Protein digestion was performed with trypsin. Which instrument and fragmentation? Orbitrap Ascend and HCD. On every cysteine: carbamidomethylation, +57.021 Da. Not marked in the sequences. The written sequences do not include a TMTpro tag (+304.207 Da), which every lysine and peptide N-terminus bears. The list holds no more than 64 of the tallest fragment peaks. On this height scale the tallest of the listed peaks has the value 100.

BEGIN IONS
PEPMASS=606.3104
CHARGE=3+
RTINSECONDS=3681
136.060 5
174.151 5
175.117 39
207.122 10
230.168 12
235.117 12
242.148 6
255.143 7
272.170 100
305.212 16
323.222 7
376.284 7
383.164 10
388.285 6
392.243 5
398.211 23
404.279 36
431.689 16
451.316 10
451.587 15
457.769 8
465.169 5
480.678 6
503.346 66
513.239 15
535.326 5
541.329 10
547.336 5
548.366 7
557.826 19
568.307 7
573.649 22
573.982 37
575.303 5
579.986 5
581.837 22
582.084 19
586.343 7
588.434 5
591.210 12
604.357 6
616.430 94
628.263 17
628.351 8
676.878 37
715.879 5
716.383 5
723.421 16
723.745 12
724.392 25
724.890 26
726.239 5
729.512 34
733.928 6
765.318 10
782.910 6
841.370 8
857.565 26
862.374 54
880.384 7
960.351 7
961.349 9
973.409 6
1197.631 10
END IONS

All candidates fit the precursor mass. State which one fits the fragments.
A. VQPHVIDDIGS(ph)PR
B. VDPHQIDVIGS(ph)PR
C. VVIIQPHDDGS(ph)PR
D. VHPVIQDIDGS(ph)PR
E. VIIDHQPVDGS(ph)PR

C - VVIIQPHDDGS(ph)PR.

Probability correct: 99%
Fragment annotation:
175.12: y1
207.12: int PH-CO
235.12: int PH
242.15: int IQ
255.14: y2-NH3
272.17: y2
305.21: intact tag
376.28: a1
383.16: y7-H3PO4 2+
398.21: y4-H3PO4
404.28: b1
431.69: y8-H3PO4 2+
465.17: int PHDD
480.68: y8 2+
503.35: b2
513.24: y5-H3PO4
573.65: parent-H3PO4 3+
573.98: parent-H3PO4 3+ 13C
588.43: a3
616.43: b3
628.26: y6-H3PO4
724.39: b11-H3PO4 2+
724.89: b11-H3PO4 2+ 13C
726.24: y6
729.51: b4
765.32: y7-H3PO4
857.57: b5
862.37: y8-H3PO4
960.35: y8